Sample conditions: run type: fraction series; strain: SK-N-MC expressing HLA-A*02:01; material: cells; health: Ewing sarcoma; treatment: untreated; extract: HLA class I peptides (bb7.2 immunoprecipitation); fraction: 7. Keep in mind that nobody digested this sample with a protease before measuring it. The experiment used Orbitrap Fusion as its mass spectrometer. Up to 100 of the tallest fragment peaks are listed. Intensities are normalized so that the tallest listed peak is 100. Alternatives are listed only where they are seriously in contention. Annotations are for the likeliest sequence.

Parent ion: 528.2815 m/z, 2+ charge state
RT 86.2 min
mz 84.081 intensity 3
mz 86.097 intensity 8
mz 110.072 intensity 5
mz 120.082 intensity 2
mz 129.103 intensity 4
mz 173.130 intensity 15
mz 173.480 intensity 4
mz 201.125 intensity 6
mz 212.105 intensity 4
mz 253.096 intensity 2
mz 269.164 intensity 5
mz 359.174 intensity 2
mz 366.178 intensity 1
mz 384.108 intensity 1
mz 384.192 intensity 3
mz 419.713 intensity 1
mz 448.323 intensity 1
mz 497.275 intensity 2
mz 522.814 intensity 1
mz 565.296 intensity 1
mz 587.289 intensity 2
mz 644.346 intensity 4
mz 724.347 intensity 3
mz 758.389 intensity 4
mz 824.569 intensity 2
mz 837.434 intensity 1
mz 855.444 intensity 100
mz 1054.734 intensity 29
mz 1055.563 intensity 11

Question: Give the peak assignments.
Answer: 86.097 -> imm(L/I); 110.072 -> imm(H); 120.082 -> imm(F); 173.130 -> a2; 201.125 -> b2; 212.105 -> internal PN; 253.096 -> internal DH; 269.164 -> y2; 359.174 -> internal PNF; 366.178 -> y3-H2O; 384.192 -> y3; 419.713 -> y7-NH3(2+); 497.275 -> y4; 587.289 -> internal PNFLD; 644.346 -> y5; 724.347 -> internal PNFLDH; 758.389 -> y6; 837.434 -> y7-H2O; 855.444 -> y7; 1055.563 -> prec

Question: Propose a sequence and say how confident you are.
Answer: SLPNFLDHI, probability 99%

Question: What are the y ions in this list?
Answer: y2, y3, y4, y5, y6 and y7.

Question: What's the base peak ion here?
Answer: m/z 855.444 is due to y7, that is, the last 7 residues (PNFLDHI), charge 1+.